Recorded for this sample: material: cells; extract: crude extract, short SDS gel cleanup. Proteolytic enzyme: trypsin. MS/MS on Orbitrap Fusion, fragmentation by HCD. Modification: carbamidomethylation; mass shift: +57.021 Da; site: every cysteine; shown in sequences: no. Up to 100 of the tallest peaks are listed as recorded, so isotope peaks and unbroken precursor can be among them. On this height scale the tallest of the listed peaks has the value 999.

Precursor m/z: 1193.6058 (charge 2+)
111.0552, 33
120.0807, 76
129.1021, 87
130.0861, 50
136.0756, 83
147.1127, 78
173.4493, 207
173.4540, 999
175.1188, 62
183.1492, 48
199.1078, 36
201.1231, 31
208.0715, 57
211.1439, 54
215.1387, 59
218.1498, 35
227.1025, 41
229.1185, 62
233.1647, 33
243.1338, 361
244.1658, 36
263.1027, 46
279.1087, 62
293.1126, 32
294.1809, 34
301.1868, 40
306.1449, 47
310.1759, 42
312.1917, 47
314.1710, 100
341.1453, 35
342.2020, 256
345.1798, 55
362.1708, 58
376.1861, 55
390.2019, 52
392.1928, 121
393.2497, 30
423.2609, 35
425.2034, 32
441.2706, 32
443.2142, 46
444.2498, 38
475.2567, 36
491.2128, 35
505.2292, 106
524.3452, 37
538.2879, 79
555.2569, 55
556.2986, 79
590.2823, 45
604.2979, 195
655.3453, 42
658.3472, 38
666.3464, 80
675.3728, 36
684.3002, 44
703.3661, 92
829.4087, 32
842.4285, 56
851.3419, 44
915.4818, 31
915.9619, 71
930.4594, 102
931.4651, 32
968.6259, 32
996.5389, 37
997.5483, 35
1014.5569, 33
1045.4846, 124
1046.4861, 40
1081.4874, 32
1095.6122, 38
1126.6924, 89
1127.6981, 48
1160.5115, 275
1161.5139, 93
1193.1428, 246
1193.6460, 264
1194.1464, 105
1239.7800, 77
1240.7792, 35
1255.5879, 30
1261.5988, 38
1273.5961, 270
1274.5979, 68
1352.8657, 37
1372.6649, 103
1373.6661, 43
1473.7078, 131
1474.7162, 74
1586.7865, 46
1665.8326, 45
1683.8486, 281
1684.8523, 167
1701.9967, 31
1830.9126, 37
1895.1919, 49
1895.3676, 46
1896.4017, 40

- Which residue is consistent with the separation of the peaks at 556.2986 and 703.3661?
  The spacing of 147.0675 matches phenylalanine (F), whose residue mass is 147.0684.

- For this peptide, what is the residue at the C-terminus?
  Lysine, symbol K.

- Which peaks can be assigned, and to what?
  147.1127  y1
310.1759  y2
423.2609  y3
538.2879  y4
666.3464  y6
829.4087  y7
930.4594  y8
1045.4846  y9
1160.5115  y10
1273.5961  y11
1372.6649  y12
1473.7078  y13
1586.7865  y14
1683.8486  y15
842.4285  y15²⁺
1830.9126  y16
915.9619  y16²⁺
243.1338  b2
342.2020  b3
441.2706  b4
556.2986  b5
703.3661  b6
1014.5569  b9
129.1021  y1-H2O
130.0861  y1-NH3
1255.5879  y11-H2O
1665.8326  y15-H2O
996.5389  b9-H2O
1095.6122  b10-H2O
215.1387  a2
675.3728  a6
183.1492  int(PL-CO)
201.1231  int(TV)
211.1439  int(PL)
229.1185  int(EV)
263.1027  int(DF)
294.1809  int(PLT-H2O)
312.1917  int(PLT)
314.1710  int(VVD)
362.1708  int(VDF)
443.2142  int(EVVD)
524.3452  int(PLTVI)
120.0807  imm(F)
136.0756  imm(Y)
931.4651  y8+i
997.5483  b9-H2O+i
1046.4861  y9+i
1161.5139  y10+i
1274.5979  y11+i
1373.6661  y12+i
1474.7162  y13+i
1684.8523  y15+i

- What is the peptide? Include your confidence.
  #1 LEVVDFPLTVIN[Deamidated]DTYGADLYK [99%]

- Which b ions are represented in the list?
  b2, b3, b4, b5, b6 and b9.